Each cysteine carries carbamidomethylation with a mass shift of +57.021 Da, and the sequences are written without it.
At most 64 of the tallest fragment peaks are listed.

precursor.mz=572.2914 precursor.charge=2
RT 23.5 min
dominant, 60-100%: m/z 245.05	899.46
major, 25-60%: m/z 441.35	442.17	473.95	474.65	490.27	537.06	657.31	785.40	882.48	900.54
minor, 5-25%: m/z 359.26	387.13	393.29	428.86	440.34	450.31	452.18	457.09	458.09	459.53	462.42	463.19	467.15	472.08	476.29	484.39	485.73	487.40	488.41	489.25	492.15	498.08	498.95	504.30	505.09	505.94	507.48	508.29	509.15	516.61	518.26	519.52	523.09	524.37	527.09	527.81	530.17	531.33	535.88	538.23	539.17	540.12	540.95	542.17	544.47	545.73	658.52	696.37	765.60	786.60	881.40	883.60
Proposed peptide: GKREADKNPE, near certain, 99%
PTMs: none
Chemical formula: C46H78N16O18
Monoisotopic mass: 1142.5680 Da
Backbone bonds with an ion: 3 of 9
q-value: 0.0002
Protein: Eukaryotic translation initiation factor 4 gamma (tif471, Q10475)
Position in protein: 705-714
Taxon: Schizosaccharomyces pombe
Residues whose order the peaks leave open: G1-D6, P9-E10
Interpreted peaks:
245.05	y2
359.26	y3
657.31	b6
785.40	b7
899.46	b8
881.40	b8-H2O
900.54	b8 iso1

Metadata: Sample source (organism): Schizosaccharomyces pombe OY26. The proteins were cleaved with Glu-C. For these measurements the instrument was LTQ Orbitrap Elite and fragmentation was done by CID. MS2 resolution: low (0.5 m/z tolerance).